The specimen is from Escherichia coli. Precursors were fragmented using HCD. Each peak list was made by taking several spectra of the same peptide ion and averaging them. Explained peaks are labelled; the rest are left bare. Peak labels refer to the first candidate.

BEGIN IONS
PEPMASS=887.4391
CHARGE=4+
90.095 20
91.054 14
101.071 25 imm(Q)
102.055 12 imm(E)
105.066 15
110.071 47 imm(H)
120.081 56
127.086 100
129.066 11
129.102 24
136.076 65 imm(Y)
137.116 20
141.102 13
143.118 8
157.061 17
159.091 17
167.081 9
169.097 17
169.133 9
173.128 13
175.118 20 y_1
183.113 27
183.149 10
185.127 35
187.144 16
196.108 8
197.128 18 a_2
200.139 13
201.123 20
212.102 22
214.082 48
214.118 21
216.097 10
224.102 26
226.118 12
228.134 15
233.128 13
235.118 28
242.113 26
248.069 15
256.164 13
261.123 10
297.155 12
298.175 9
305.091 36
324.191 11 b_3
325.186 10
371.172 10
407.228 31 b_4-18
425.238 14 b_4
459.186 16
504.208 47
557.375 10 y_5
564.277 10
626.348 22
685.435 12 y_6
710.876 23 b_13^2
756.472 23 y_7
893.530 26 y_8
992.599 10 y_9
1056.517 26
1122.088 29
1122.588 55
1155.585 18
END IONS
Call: Q[Gln->pyro-Glu]IVTLTYPHIGN[Deamidated]VGTN[Deamidated]DADEESSQVHAQGLVIR
Estimated probability: 90%
Modifications: cyclisation to pyroglutamate on Q1, deamidation on N12 and deamidation on N16
Bond coverage: 9 of 32
Organism: Escherichia coli
Order not shown by the fragments: Q1-V3, L5-V13, G14-Q24, G29-I32